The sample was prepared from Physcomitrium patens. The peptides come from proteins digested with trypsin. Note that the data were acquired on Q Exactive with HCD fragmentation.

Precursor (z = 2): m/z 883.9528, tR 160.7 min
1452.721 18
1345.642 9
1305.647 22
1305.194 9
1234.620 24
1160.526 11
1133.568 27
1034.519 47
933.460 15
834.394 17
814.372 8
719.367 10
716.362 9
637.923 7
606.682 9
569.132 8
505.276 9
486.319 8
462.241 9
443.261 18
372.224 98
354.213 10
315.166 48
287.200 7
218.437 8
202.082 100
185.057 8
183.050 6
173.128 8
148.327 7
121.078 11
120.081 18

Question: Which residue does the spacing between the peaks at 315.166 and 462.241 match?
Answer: The peaks are 147.075 apart, matching phenylalanine (F) with residue mass 147.068.

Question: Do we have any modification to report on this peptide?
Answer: No reportable modification.

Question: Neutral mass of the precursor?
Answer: 1765.891 Da. Working: subtract the proton mass 1.00728 from the m/z, then multiply by 2.

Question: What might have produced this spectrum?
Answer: SNIFATVTVDEFAPGAK, probability 0.99

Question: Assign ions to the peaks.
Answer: 372.224 [y4], 443.261 [y5], 719.367 [y7], 834.394 [y8], 933.460 [y9], 1034.519 [y10], 1133.568 [y11], 1234.620 [y12], 1305.647 [y13], 1452.721 [y14], 202.082 [b2], 315.166 [b3], 462.241 [b4], 354.213 [y4-H2O], 185.057 [b2-NH3], 716.362 [b7-NH3], 1160.526 [b11-NH3], 120.081 [imm(F)]

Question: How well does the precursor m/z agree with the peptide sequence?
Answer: That is an error of +1.3 ppm, since the calculated m/z is 883.9516.

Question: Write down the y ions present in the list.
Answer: y4, y5, y7, y8, y9, y10, y11, y12, y13 and y14.